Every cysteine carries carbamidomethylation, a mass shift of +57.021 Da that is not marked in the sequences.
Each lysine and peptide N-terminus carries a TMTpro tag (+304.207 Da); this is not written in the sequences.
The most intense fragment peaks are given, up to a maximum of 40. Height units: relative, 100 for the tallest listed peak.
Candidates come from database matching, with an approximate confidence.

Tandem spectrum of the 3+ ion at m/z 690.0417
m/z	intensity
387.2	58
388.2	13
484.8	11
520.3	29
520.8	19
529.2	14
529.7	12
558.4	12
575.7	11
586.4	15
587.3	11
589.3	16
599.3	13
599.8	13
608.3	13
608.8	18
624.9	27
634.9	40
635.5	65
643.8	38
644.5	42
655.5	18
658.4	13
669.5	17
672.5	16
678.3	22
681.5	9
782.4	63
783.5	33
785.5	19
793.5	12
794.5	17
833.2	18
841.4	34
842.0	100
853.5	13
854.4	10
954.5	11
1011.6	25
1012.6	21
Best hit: VHGVTTSAGTAPNAIPDR (prob. 90%)
PTMs: only the fixed ones
Chemical formula: C82[13C]7H147N25[15N]2O29
Theoretical neutral mass: 2067.1034 Da
Mass error: -0.0 ppm
Matched intensity: 40%
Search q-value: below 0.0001
Source protein: Peptidase M20 domain-containing protein 2 (KY5_3422c, A0A291Q9G8)
Species: Streptomyces formicae
Residues the ladder does not order: V1-A8, P12-I15, P16-R18
Labelled peaks: 387.2 y(3), 782.4 y(7), 853.5 y(8), 954.5 y(9), 1011.6 y(10), 529.2 b(8)^2, 608.3 b(10)^2, 643.8 b(11)^2, 841.4 b(15)^2, 599.3 b(10)-18^2, 634.9 b(11)-18^2, 669.5 a(4), 388.2 y(3) iso1, 783.5 y(7) iso1

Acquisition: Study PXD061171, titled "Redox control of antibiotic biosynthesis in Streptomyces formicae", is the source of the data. Taxonomy: Streptomyces formicae. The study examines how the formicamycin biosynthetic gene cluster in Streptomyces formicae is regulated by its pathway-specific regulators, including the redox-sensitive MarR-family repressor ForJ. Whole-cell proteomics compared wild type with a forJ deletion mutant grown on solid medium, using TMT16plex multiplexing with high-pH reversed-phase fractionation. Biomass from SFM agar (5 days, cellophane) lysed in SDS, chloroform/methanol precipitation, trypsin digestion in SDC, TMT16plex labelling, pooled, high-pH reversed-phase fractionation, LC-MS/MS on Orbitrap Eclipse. Experimental condition: material: whole-cell biomass; medium: SFM agar; time: 5 days growth. Proteolysis: trypsin. Fragmentation was carried out by CID, with Orbitrap Eclipse as the instrument. Expect fragment mass errors of up to 0.5 m/z.